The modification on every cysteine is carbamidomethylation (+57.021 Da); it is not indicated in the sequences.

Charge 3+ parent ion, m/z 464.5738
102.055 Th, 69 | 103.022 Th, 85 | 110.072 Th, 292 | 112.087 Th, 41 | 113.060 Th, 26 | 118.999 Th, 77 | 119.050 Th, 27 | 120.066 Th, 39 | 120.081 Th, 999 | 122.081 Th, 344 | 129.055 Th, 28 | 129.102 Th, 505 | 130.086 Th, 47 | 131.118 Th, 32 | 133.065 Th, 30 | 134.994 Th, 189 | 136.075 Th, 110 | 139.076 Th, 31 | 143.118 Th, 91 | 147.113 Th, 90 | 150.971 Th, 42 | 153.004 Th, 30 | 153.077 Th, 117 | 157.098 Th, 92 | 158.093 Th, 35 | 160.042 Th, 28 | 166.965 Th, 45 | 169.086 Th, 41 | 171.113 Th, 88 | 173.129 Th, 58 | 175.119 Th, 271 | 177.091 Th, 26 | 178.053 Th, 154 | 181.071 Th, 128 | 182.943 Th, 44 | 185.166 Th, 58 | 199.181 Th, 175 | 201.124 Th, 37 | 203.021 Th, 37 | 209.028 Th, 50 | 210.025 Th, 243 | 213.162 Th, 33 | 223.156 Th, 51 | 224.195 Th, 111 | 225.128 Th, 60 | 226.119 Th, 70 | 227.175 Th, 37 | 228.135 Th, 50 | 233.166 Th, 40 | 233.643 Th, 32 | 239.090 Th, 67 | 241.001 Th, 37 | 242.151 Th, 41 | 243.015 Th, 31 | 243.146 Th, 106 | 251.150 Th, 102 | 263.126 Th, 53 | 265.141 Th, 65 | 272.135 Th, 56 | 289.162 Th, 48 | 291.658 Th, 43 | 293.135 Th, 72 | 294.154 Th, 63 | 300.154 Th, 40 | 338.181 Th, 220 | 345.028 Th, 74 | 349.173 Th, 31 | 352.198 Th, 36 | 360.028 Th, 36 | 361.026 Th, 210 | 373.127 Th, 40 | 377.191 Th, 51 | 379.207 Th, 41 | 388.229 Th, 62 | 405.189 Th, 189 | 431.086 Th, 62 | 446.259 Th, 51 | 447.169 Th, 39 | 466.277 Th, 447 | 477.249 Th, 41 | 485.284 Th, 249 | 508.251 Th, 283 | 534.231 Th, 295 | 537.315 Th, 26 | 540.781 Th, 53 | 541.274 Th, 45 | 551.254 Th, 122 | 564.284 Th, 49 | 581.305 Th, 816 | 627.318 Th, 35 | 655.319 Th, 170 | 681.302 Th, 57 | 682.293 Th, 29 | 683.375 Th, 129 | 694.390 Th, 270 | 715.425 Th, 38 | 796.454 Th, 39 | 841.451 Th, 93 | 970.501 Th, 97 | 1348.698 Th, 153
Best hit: (carb)-HLQEFIDKYR 90%
Mods: carbamylation on the N-terminus; Calculated monoisotopic mass: 1390.6993 Da; Mass error: +0.2 ppm; Share of listed intensity explained: 46%; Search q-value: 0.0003; Source protein: Protein GCN20 (GCN20, P43535); Organism: Saccharomyces cerevisiae
Peak identities:
120.081  immonium F
581.305  y4+
466.277  y3+
534.231  b4-NH3+
110.072  immonium H
175.119  y1+
694.390  y5+
338.181  y2+
405.189  b3-NH3+
181.071  b1+
551.254  b4+
153.077  a1+
136.075  immonium Y
970.501  y7+
841.451  y6+
102.055  immonium E
294.154  b2+
225.128  y3-NH3++
681.302  b5-NH3+
540.781  y8-H2O++
564.284  y4-NH3+
541.274  y8-NH3++
112.087  immonium R-NH3
477.249  y7-NH3++
242.151  internal-LQ
158.093  y1-NH3+
233.643  y3++

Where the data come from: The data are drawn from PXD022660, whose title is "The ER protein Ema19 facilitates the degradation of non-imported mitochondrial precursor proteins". Species listed for the study: Chlamydomonas reinhardtii and Saccharomyces cerevisiae. The protease used was trypsin. Spectra were acquired on Q Exactive HF. Processing: isotope clusters collapsed and converted to charge 1; other peaks left as measured.